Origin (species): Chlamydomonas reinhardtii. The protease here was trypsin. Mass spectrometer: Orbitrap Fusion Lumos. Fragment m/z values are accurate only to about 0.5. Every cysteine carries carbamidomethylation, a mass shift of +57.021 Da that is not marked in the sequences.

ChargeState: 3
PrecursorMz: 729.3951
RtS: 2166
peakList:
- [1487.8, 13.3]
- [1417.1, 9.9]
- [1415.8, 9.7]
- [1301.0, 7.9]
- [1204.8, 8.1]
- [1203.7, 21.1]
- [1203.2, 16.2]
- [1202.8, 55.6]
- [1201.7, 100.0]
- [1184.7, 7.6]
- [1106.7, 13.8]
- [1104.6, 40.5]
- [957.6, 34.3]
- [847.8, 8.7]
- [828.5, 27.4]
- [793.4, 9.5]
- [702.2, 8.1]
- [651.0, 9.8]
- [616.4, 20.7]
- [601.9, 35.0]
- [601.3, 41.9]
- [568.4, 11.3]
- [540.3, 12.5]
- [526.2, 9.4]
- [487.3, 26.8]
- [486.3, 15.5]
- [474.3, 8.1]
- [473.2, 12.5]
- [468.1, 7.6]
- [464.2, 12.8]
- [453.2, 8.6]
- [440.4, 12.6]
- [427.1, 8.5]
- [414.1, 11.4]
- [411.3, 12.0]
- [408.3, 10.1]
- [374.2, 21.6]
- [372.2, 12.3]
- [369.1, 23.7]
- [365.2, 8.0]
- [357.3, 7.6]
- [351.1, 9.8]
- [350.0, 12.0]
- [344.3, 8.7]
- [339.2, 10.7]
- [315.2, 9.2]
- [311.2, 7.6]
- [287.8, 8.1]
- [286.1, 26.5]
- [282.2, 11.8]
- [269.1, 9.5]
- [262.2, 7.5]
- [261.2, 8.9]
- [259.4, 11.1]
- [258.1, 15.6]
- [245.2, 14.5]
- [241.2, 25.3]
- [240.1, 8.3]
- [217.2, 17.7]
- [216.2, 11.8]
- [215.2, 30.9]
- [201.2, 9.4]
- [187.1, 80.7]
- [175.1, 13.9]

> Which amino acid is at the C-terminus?
The residue is arginine (R).

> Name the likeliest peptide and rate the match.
{"TLEEQVADVPFEVLEAIKR": "98%"}

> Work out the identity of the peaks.
  1201.7 y10
  187.1 a2
  1202.8 y10 13C
  601.3 y10++ or b5
  1104.6 y9
  957.6 y8
  215.2 b2
  828.5 y7
  487.3 y4
  369.1 y9+++
  616.4 y5
  175.1 y1
  473.2 b4
  651.0 y11++
  1415.8 y12
  793.4 y14++
  344.3 b3
  365.2 y6++
  1184.7 y10-NH3

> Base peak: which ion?
The m/z 1201.7 peak is y10, meaning the last 10 residues (PFEVLEAIKR), charge 1+.

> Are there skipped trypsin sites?
1 (after K18).